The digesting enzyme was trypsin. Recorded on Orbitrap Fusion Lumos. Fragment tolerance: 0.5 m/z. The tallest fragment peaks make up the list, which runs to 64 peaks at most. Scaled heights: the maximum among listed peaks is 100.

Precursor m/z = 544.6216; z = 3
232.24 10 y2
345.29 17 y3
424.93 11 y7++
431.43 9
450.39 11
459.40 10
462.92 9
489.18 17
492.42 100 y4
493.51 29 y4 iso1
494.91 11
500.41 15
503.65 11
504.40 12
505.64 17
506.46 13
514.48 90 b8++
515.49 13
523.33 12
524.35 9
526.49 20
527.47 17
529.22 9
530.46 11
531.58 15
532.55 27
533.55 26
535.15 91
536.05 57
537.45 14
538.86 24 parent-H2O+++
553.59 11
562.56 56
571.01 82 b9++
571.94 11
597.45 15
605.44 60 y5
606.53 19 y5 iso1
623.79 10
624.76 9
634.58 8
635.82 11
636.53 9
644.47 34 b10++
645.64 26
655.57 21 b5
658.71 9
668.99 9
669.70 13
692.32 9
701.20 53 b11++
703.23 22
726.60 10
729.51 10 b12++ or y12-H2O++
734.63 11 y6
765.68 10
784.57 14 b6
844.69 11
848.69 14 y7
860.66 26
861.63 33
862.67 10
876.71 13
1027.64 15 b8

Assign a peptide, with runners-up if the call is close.
RQQEIENEIFLGR - 0.99